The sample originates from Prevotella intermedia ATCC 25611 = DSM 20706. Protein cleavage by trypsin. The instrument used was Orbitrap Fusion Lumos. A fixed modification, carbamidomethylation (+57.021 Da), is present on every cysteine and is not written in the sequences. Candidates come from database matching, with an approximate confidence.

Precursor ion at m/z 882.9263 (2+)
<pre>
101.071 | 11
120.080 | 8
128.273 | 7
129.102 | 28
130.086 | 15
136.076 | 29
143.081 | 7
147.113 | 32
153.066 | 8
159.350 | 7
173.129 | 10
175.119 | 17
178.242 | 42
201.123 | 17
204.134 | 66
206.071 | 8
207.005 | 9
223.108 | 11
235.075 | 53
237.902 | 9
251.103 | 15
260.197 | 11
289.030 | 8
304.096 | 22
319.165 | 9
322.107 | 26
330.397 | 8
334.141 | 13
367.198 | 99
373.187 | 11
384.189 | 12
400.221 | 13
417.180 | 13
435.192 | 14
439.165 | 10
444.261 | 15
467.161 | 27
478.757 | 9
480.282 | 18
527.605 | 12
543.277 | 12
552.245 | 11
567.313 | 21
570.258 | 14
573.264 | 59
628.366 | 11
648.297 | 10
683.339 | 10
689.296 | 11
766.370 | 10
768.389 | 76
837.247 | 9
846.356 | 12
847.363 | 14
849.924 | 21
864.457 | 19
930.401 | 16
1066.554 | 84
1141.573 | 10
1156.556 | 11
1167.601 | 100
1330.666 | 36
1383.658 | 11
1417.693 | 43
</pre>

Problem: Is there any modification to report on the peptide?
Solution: Yes, specifically oxidation on M3.

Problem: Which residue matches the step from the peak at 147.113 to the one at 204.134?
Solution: The separation is 57.021, consistent with glycine (G) at residue mass 57.021.

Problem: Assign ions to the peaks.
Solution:
imm Q	101.071
y1-H2O	129.102
y1-NH3	130.086
imm Y	136.076
y1	147.113
a2	173.129
b2	201.123
y2	204.134
int. SY-CO	223.108
int. SM(ox)	235.075
int. SY	251.103
int. SM(ox)S-H2O	304.096
int. SM(ox)S	322.107
y3	367.198
int. TGQL	400.221
b4-H2O	417.180
b4	435.192
y4	480.282
y5	567.313
y7	768.389
y10	1066.554
y11	1167.601
y12	1330.666
y13	1417.693

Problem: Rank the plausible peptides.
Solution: ISM(ox)SYTGQLSNSIYGK [high]